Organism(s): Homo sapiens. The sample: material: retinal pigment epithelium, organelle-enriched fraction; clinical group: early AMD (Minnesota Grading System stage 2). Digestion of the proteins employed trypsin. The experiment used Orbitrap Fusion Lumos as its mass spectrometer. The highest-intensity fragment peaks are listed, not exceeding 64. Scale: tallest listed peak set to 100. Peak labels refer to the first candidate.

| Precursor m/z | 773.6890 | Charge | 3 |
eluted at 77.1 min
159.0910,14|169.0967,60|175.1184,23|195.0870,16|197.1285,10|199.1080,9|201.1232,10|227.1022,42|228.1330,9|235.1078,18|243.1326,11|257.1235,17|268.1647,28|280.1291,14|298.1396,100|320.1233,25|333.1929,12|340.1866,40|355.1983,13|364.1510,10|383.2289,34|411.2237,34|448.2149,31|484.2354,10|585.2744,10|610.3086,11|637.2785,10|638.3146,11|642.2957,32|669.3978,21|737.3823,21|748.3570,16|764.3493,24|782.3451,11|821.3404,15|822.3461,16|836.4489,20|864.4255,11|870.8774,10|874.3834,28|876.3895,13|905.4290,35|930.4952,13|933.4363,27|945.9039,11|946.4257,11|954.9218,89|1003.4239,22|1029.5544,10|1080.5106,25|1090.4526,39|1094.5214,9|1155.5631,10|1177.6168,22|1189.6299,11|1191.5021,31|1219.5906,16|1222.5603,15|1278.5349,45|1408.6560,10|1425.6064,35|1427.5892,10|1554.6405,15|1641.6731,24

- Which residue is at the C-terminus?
  Arginine, written R.

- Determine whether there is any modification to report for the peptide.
  None.

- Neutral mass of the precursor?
  Mass (neutral) 2318.045 Da, computed as (m/z − 1.00728) × 3.

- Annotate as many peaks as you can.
  y1 175.12
y4 448.21
y5 585.27
y6 642.30
y8 874.38
y9 1003.42
y10 1090.45
y11 1191.50
y12 1278.53
y13 1425.61
y14 1554.64
y15 1641.67
y15 2+ 821.34
y16 2+ 870.88
y18 2+ 954.92
b2 169.10
b3 298.14
b4 411.22
b3-H2O 280.13
a4 383.23
GH internal 195.09
PE-CO internal 199.11
PE internal 227.10
FS internal 235.11
EL internal 243.13
PAV internal 268.16
PEL internal 340.19
PAVS internal 355.20
SEF internal 364.15
PAVSE internal 484.24

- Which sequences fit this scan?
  {"APELPAVSEFSTSETMGHSADR": "99%"}